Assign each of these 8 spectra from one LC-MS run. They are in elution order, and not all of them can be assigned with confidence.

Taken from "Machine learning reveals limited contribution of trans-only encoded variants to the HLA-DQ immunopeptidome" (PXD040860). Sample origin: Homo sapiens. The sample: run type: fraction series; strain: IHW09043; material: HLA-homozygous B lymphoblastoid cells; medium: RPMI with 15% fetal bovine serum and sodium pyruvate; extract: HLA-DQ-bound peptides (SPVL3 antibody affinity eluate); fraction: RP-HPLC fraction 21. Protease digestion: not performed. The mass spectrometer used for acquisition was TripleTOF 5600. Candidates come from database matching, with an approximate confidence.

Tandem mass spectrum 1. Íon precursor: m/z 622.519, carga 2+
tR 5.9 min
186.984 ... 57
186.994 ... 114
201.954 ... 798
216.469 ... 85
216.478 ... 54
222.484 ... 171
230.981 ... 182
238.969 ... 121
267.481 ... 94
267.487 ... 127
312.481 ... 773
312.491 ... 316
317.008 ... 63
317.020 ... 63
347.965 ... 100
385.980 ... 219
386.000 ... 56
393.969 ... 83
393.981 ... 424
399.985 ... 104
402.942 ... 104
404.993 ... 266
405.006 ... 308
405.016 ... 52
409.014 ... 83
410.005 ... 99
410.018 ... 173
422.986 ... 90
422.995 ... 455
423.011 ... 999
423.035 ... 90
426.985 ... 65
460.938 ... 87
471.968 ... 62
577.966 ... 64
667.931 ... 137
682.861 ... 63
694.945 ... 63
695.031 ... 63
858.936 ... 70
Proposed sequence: unidentified

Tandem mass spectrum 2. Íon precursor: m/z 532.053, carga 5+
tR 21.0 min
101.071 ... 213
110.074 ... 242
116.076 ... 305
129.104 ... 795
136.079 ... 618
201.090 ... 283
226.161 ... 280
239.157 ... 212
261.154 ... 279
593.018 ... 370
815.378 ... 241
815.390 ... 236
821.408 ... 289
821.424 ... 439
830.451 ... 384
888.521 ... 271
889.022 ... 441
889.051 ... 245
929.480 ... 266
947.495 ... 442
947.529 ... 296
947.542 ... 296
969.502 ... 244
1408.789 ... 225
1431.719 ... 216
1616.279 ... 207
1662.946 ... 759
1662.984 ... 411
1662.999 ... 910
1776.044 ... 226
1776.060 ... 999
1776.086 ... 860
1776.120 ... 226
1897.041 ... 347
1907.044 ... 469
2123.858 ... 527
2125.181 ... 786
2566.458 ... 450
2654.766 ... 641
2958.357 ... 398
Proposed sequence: not identified

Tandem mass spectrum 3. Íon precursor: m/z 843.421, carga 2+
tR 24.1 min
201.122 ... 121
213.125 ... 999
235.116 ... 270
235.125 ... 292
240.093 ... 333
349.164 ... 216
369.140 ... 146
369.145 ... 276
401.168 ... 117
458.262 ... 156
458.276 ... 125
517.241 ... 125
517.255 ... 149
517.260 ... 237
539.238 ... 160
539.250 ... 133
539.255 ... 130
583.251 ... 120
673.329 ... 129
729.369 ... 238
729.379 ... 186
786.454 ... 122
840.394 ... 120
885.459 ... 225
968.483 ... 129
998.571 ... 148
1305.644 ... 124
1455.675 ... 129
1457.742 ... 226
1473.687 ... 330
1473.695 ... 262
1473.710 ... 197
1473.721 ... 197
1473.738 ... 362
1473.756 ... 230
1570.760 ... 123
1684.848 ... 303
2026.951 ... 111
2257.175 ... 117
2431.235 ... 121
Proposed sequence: EQEVAMLGVPHNPAPP
How sure: very likely, 90%
Fragment annotation:
| m/z | ion |
|---|---|
| 213.125 | y2 |
| 349.164 | internal-PHN |
| 369.140 | b3-H2O |
| 517.255 | internal-PHNPA |
| 539.250 | b5-H2O |
| 729.369 | y7 |
| 840.394 | b8-H2O |
| 885.459 | y9 |
| 1305.644 | b12 |
| 1473.721 | b14 |
| 1570.760 | b15 |

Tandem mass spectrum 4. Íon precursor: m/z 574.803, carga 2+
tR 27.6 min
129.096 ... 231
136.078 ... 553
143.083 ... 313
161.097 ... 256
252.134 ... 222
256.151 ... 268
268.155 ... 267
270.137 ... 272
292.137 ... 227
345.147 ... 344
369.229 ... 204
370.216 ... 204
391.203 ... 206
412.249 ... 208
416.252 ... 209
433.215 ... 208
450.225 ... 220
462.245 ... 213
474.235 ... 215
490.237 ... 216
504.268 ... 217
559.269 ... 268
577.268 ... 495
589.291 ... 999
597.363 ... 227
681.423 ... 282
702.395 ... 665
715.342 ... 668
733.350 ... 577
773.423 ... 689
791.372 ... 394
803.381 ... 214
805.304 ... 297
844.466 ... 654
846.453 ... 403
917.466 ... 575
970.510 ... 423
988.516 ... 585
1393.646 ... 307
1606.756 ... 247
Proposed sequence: GSPTAYGVIAAAA
How sure: very likely, 90%
Fragment annotation:
| m/z | ion |
|---|---|
| 136.078 | imm(Y) |
| 143.083 | y2-H2O |
| 416.252 | y5 |
| 577.268 | b6 |
| 715.342 | b8-H2O |
| 733.350 | b8 |
| 917.466 | b10 |
| 970.510 | b11-H2O |
| 988.516 | b11 |

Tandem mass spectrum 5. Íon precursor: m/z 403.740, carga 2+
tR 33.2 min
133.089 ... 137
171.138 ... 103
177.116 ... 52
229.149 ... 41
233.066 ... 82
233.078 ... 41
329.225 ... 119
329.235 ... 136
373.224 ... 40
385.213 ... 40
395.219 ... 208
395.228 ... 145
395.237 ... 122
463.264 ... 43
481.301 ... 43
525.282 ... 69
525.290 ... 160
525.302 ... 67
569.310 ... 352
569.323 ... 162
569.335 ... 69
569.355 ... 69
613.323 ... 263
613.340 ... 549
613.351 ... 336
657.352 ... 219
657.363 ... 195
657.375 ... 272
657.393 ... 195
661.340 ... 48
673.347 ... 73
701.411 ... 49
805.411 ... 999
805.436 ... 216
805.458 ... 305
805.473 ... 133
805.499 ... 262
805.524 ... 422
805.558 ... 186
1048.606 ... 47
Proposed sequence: not identified

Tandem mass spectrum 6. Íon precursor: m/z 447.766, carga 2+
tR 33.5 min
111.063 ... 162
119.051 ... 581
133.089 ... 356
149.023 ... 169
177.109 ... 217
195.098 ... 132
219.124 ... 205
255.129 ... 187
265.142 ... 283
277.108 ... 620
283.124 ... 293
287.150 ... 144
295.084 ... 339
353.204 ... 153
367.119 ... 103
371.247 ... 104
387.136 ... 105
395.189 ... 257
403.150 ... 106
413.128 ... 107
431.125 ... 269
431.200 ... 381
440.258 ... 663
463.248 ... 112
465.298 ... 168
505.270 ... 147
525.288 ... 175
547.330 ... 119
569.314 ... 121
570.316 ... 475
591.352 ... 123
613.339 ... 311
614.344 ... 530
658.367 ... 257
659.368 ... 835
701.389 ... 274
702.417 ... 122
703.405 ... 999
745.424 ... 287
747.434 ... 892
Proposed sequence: no reliable match

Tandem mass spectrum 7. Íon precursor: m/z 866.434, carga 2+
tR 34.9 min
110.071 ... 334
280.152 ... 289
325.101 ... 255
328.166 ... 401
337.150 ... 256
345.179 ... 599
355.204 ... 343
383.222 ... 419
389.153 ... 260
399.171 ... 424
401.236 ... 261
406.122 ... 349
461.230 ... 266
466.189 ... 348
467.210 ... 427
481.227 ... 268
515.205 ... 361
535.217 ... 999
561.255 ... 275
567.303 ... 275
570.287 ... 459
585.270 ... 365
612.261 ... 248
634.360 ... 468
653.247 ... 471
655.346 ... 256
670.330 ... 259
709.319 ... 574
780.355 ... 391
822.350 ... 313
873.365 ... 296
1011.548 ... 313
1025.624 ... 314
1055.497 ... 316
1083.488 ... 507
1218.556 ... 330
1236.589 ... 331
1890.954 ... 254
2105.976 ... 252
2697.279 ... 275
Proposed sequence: (pyro)-QPQESVGAGAGEAALPLPG
How sure: very likely, 90%
Fragment annotation:
| m/z | ion |
|---|---|
| 337.150 | b3 |
| 383.222 | y4 |
| 466.189 | b4 |
| 535.217 | b5-H2O |
| 709.319 | b7 |
| 780.355 | b8 |
| 1218.556 | b14-H2O |

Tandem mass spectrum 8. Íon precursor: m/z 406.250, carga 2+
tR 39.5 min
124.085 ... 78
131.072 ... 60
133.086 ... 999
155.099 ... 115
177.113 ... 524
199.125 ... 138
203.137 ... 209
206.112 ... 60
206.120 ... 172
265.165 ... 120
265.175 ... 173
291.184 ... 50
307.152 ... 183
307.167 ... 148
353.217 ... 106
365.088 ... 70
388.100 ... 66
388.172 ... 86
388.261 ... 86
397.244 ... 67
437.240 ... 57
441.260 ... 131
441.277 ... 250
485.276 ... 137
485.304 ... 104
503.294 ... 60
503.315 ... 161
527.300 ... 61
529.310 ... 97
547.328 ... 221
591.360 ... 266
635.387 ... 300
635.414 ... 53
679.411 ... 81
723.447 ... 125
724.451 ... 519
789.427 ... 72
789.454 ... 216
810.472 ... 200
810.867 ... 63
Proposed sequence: unidentified